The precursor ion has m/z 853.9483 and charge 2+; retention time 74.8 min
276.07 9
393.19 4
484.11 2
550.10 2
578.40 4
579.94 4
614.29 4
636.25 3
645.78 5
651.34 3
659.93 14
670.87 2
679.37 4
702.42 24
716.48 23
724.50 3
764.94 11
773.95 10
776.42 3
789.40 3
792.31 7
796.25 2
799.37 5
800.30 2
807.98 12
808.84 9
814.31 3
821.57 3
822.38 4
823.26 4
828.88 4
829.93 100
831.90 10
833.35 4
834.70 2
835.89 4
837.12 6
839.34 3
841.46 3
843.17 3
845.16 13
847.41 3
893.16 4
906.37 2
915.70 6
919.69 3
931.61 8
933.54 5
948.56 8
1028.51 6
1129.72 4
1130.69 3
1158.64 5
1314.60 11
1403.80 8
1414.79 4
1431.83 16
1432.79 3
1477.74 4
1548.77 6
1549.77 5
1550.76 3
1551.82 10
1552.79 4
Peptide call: (tmt)-YGQTIRPIC(cam)LPC(cam) - 99%
Modified residues: a TMT 6/10/11-plex tag on the N-terminus, carbamidomethylation on C9 and carbamidomethylation on C12
Molecular formula: C72[13C]4H124N19[15N]O20S2
Theoretical neutral mass: 1705.8847 Da
Matched intensity: 33%
Cleavages seen: 9 of 11
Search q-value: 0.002
Species: Homo sapiens
Measured neutral mass: 1705.882 Da
Cleavage: one end was not made by the enzyme
Residues whose order the peaks leave open: G2-Q3, P7-I8
Annotated peaks:
ion	m/z
y2	276.07
b1	393.19
b3	578.40
a4	651.34
b9++	659.93
b4	679.37
b10++	716.48
b11++	764.94
b5	792.31
precursor-H2O++	845.16
b6-NH3	931.61
b6	948.56
b8	1158.64
y11	1314.60
a10	1403.80
b10-NH3	1414.79
b10	1431.83
b10 M+1	1432.79

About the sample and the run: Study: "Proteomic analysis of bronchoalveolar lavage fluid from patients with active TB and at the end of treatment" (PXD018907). Sample: Homo sapiens. BALF supernatant filtered, concentrated, albumin/IgG depleted, acetone precipitated, FASP trypsin digestion, TMT 10-plex labelling, pooled, C18 StageTip high-pH fractionation (10 fractions); nanoLC C18, Orbitrap Fusion Lumos, positive DDA SPS-MS3. Sample details: material: bronchoalveolar lavage fluid supernatant; mixed groups: active TB pretreatment and end of treatment in one TMT set; extract: albumin and IgG depleted, C18 StageTip fractionated peptides; fraction: fraction 7. Proteolysis was carried out with trypsin. Measured on Orbitrap Fusion Lumos (CID). Fragments were measured at unit resolution, so match them within 0.5 m/z.